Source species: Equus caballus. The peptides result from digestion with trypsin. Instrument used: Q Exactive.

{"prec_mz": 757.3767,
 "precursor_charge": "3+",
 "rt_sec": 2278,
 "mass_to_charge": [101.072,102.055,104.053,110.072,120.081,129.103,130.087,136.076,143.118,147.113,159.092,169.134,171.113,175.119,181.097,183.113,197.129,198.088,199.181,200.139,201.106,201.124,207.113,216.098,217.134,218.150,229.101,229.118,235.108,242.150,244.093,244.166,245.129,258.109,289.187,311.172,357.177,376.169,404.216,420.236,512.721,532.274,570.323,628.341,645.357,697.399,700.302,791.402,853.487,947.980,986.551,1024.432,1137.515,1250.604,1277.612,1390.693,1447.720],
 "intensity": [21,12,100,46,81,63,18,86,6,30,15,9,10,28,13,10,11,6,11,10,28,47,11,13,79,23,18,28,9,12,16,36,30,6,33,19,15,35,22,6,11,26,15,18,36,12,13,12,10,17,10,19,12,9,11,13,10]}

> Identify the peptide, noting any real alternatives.
MPFPVNHGTSSEDLLLQDAAK
Confidence: firm

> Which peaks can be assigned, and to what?
Q immonium (101.07) | E immonium (102.06) | M immonium (104.05) | H immonium (110.07) | F immonium (120.08) | y1-H2O (129.10) | y1-NH3 (130.09) | y1 (147.11) | internal-PV-CO (169.13) | internal-PV (197.13) | y2-H2O (200.14) | a2 (201.11) | y2-NH3 (201.12) | internal-QD-CO (216.10) | internal-PF-CO (217.13) | y2 (218.15) | b2 (229.10) | internal-DL (229.12) | internal-LQ (242.15) | internal-QD (244.09) | internal-PF (245.13) | internal-DAA (258.11) | y3 (289.19) | internal-PVN (311.17) | internal-LQD (357.18) | b3 (376.17) | y4 (404.22) | y5 (532.27) | y6 (645.36) | b13^2 (700.30) | y18^2 (947.98) | y9 (986.55) | b11-H2O (1137.52) | y14 (1447.72)

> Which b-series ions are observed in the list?
b2, b3 and b13.

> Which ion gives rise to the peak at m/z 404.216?
m/z: 404.216 | Ion: y4 | Description: the last 4 residues (DAAK), charge 1+

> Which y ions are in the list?
y1, y2, y3, y4, y5, y6, y9, y14 and y18.

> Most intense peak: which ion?
The peak at m/z 104.053 belongs to M immonium, i.e. the immonium ion of methionine.